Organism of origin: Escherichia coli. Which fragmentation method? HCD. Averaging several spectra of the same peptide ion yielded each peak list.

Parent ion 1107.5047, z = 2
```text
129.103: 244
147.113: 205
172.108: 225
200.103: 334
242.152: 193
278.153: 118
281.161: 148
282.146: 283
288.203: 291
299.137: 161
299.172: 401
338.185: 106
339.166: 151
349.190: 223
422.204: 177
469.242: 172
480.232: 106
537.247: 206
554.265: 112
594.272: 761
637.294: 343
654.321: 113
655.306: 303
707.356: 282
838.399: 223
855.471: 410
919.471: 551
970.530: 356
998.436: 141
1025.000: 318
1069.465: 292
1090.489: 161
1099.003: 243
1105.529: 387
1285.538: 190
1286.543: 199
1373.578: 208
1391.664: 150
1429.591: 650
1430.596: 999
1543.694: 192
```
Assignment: QAVGTNTIGSSEAC[Carbamidomethyl]MLGGMAMK (confidence 99%)
Molecular formula: C88H152N26O32S4; Theoretical neutral mass: 2212.9949 Da; Explained intensity: 61%
Peak identities: y(1)-H2O (129.103) | y(1) (147.113) | a(2) (172.108) | b(2) (200.103) | y(2) (278.153) | b(3)-H2O (281.161) | b(3)-NH3 (282.146) | b(3) (299.172) | b(4)-H2O (338.185) | b(4)-NH3 (339.166) | y(3) (349.190) | y(4) (480.232) | y(5) (537.247) | y(6) (594.272) | b(7)-H2O (654.321) | b(7)-NH3 (655.306) | y(7) (707.356) | y(8) (838.399) | y(9) (998.436) | y(10) (1069.465) | y(12) (1285.538) | y(12) M+1 (1286.543) | y(14) (1429.591) | y(14) M+1 (1430.596)